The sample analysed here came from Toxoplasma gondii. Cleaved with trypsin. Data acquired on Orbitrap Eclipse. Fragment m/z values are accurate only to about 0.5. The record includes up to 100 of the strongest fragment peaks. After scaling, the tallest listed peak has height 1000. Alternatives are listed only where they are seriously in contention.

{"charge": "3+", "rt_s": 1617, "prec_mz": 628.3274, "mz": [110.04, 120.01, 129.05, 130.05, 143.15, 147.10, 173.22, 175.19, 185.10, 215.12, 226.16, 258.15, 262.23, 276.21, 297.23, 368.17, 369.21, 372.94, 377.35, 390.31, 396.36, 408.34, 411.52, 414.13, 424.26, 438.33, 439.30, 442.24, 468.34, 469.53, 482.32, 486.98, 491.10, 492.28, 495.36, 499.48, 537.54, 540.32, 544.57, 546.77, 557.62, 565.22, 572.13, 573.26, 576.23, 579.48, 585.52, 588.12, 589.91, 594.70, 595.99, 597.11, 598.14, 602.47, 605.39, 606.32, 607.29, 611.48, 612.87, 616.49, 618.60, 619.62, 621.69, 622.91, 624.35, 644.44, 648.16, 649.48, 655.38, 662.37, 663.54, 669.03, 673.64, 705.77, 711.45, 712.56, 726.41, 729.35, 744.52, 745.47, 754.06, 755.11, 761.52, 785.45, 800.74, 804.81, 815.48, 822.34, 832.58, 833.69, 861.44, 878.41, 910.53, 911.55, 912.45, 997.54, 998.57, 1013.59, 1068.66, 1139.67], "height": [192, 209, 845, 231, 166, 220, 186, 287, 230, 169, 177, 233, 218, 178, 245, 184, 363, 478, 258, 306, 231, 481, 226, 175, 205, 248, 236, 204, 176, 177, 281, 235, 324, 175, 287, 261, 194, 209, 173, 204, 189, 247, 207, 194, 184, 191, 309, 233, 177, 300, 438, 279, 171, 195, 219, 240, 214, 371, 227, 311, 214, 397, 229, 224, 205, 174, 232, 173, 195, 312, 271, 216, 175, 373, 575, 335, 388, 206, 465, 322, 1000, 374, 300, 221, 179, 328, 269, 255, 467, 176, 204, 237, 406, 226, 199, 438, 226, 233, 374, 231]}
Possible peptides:
1. KFTPAGAAAASAQSSFKDK, confident
Formula: C83H131N23O27
Monoisotopic mass: 1881.9585 Da
Precursor mass error: +1.0 ppm
Intensity explained: 31%
Organism: Toxoplasma gondii
Order taken from the database: K1-F2, A5-G6, A12-Q13, S15-F16
Ions assigned: {"imm. F": 120.01, "y1": 147.10, "y2": 262.23, "b2": 276.21, "b8++": 372.94, "b3": 377.35, "y3": 390.31, "b9++": 408.34, "y9++": 499.48, "b6": 602.47, "y5": 624.35, "b7-H2O": 655.38, "y15++": 705.77, "y6": 711.45, "y6 13C": 712.56, "b8": 744.52, "y16++": 754.06, "y17++": 804.81, "b9": 815.48, "y8": 910.53, "y8 13C": 911.55, "y9": 997.54, "y9 13C": 998.57, "y10": 1068.66, "y11": 1139.67}